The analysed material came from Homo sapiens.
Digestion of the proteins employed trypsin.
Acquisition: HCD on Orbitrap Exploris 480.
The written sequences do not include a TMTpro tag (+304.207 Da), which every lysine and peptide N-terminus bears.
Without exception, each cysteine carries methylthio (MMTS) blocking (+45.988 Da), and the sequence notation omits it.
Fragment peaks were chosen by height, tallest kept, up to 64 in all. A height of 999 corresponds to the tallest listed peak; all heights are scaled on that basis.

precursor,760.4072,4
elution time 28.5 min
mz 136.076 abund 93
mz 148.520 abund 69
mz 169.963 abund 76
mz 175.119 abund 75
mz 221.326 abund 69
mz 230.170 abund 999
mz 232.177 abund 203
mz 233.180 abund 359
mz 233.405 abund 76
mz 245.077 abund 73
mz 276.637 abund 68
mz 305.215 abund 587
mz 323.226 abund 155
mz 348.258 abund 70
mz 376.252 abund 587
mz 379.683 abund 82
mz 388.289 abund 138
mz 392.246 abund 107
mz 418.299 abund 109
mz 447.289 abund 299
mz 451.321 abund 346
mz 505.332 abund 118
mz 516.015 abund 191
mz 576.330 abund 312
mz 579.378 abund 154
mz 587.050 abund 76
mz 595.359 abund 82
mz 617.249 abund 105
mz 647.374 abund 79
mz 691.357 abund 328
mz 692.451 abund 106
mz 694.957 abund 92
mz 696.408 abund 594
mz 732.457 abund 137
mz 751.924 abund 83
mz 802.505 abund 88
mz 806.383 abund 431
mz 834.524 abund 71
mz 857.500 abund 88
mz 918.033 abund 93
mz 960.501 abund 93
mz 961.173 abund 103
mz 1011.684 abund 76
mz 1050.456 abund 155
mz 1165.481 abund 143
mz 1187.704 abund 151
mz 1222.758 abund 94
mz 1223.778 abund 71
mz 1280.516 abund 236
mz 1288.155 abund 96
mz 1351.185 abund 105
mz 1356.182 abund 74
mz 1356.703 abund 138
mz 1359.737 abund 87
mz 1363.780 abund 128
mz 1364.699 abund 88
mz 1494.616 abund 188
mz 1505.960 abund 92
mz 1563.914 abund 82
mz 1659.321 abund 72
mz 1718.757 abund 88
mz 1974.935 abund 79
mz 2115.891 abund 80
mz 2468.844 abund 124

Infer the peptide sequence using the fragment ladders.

The uncharged mass of the precursor at m/z 760.4072 (4+) is 3037.600 Da.

y ladder from the C-terminus, baseline water + proton = 19.018:
y1 451.321: +432.303 = K(+304.21)
y2 579.378: +128.057 = Q
y3 1011.684: +432.306 = K(+304.21)
Remaining mass between the last y ion and MH+: 2026.92 = an unresolved gap

b series from the N-terminal end, starting value H+ (1.007):
b1 376.252: +375.245 = A with the terminal +304.21
b2 447.289: +71.037 = A
b3 576.330: +129.041 = E
b4 691.357: +115.027 = D
b5 806.383: +115.026 = D
b7 1050.456: +244.073 = a gap consistent with D + E, or M(+15.99) + P
b8 1165.481: +115.025 = D
b9 1280.516: +115.035 = D
b11 1494.616: +214.100 = a gap consistent with D + V

From b 1494.616, y 1011.684 and the neutral mass: 533.31 = an unresolved gap

From these steps alone: AAEDD{244.073}DD{214.100}{533.31}KQK.

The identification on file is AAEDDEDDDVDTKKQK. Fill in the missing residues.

ED weighs 244.070, for the gap of 244.073.
VD weighs 214.095, for the gap of 214.100.
TK[+304.2071] weighs 533.350, for the gap of 533.31.
Calculated mass 3037.620 Da; observed 3037.600 Da.

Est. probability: 99%
Peaks accounted for:
  305.215 cleaved tag
  348.258 a1
  376.252 b1
  447.289 b2
  451.321 y1
  576.330 b3
  579.378 y2
  587.050 y7+++
  691.357 b4
  806.383 b5
  1011.684 y3
  1050.456 b7
  1165.481 b8
  1280.516 b9
  1288.155 y14-NH3++
  1494.616 b11